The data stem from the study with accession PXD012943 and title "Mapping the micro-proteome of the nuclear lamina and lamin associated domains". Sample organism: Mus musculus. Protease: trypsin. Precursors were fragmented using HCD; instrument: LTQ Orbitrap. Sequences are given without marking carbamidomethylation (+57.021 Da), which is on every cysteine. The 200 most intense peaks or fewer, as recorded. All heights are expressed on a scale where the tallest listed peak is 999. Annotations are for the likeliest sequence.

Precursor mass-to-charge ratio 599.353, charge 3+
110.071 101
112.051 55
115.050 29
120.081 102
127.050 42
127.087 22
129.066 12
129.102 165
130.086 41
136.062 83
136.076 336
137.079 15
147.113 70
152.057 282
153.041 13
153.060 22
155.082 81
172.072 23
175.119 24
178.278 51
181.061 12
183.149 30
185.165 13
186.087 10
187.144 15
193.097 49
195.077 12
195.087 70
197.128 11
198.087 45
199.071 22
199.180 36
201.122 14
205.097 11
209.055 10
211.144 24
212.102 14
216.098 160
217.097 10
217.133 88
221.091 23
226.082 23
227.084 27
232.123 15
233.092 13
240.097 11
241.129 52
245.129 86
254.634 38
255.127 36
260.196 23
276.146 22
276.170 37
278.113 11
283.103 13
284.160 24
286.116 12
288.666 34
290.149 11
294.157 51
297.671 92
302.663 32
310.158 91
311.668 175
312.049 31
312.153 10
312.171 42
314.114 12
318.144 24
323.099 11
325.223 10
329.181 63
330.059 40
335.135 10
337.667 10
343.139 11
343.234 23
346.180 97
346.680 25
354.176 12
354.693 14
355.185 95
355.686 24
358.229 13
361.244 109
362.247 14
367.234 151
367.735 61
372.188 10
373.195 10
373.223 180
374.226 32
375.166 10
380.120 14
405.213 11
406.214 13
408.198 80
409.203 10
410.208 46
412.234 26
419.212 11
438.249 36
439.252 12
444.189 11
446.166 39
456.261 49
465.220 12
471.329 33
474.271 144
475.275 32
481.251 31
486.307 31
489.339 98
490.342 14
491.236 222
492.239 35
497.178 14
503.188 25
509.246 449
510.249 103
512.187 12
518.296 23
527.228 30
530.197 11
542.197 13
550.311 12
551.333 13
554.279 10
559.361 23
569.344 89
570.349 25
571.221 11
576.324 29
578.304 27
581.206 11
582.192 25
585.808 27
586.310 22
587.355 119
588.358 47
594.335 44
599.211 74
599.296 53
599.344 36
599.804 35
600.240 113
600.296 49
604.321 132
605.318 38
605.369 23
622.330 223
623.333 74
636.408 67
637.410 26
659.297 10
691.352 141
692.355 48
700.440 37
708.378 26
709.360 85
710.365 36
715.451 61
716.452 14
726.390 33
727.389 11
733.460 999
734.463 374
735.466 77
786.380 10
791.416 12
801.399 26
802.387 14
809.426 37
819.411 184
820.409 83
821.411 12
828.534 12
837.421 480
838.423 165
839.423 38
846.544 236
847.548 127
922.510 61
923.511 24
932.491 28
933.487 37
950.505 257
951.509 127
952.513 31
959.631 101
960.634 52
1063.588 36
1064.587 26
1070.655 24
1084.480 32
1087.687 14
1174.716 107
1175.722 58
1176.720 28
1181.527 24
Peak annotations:
733.46 y6
837.42 b8
509.25 b5
734.46 y6 iso1
950.51 b9
846.54 y7
622.33 b6
491.24 b5-H2O
819.41 b8-H2O
373.22 PFK internal
311.67 b6++
838.42 b8 iso1
129.10 y1-H2O
216.10 NT internal
367.23 y6++
474.27 PFKT internal
691.35 b7-H2O
604.32 b6-H2O
847.55 y7 iso1
951.51 b9 iso1
587.36 PFKTL internal
361.24 y3
1174.72 y10
510.25 b5 iso1
120.08 immonium F
959.63 y8
110.07 immonium H
489.34 y4
346.18 b7-H2O++
355.19 b7++
217.13 PF-CO internal
245.13 PF internal
709.36 b7
820.41 b8-H2O iso1
408.20 b4
735.47 y6 iso2
623.33 b6 iso1
147.11 y1
195.09 b2
636.41 y5
329.18 NTI internal
922.51 a9
715.45 y6-H2O
367.74 y6++ iso1
1175.72 y10 iso1
960.63 y8 iso1
294.16 b3
692.36 b7-H2O iso1
588.36 PFKTL internal iso1
410.21 b8-H2O++
198.09 NT-H2O internal
594.34 a6
312.17 b6++ iso1
130.09 y1-NH3
839.42 b8 iso2
605.32 b6-H2O iso1
809.43 a8
933.49 b9-NH3
276.17 FK internal
710.37 b7 iso1
255.13 b5++
1063.59 b10
492.24 b5-H2O iso1
471.33 y4-H2O
302.66 b6-H2O++
374.23 PFK internal iso1
475.28 PFKT internal iso1
486.31 IPFK internal
481.25 a5
952.51 b9 iso2
183.15 IP-CO internal
932.49 b9-H2O
1176.72 y10 iso2
637.41 y5 iso1
1064.59 b10 iso1
346.68 b7-H2O++ iso1
355.69 b7++ iso1
923.51 a9 iso1
1070.66 y9-NH3
211.14 IP internal
343.23 y3-H2O
260.20 y2
276.15 b3-H2O
490.34 y4 iso1
716.45 y6-H2O iso1
1087.69 y9
201.12 IS internal
362.25 y3 iso1
358.23 y6-H2O++
821.41 b8-H2O iso2
828.53 y7-H2O
419.21 b8++
409.20 b4 iso1
372.19 GVNT internal
Sequence: HGVNTISQIIPFKTLK 0.99
PTMs: none | Elemental formula: C83H138N22O22 | Intensity explained: 72% | From protein: Ribosomal L1 domain-containing protein 1 (Rsl1d1, Q8BVY0) | Residues: 120-135